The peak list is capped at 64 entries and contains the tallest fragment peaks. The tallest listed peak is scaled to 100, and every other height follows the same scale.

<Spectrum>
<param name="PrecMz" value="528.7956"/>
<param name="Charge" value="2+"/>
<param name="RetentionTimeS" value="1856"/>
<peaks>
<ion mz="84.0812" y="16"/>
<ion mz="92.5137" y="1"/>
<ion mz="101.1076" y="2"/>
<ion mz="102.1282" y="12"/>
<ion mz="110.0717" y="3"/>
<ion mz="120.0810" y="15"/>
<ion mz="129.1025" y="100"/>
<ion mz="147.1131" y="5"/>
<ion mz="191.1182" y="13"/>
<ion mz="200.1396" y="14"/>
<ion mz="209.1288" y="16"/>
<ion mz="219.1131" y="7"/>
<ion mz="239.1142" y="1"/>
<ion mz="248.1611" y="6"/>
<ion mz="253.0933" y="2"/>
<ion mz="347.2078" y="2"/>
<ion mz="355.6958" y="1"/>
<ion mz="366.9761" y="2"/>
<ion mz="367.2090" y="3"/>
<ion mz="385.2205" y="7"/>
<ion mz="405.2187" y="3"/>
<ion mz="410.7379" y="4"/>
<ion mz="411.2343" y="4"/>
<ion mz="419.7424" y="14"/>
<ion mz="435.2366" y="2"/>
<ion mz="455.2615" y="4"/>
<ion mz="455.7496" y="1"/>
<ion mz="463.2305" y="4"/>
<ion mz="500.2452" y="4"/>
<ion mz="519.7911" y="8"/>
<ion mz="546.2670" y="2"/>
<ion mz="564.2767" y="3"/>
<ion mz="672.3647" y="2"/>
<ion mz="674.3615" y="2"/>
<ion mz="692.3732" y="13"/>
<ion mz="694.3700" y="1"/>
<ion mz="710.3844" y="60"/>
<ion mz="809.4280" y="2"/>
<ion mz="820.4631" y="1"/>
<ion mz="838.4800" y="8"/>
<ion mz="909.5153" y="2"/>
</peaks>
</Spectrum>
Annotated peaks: 84.08 Imm-K-NH3; 101.11 Imm-K; 110.07 Imm-H; 120.08 Imm-F; 129.10 y_1-H2O; 147.11 y_1; 191.12 a_2; 200.14 internal AK; 219.11 b_2; 239.11 internal HT; 248.16 y_2; 253.09 internal DH; 347.21 b_3; 355.70 y_6 2+; 367.21 y_3-H2O; 385.22 y_3; 405.22 b_7 2+; 410.74 y_7-H2O 2+; 411.23 y_7-NH3 2+; 419.74 y_7 2+; 455.26 y_8 2+; 463.23 internal PLDH; 500.25 y_4; 519.79 p-H2O 2+; 564.28 internal PLDHT; 692.37 y_6-H2O; 710.38 y_6; 809.43 b_7; 820.46 y_7-H2O; 838.48 y_7; 909.52 y_8
Assignment: FAKPLDHTK
Confidence: 99%
Close rivals: nothing close
Mods: none
Molecular formula: C49H77N13O13
Monoisotopic mass: 1055.5764 Da
Bond coverage: 7 of 8
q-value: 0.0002
Order not fixed by the main ion series: P4-L5

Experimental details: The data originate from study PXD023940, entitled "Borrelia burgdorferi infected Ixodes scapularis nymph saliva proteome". Recorded for this sample: organism: Ixodes scapularis; material: saliva. Enzymatic digestion was performed using trypsin. Instrument: Q Exactive.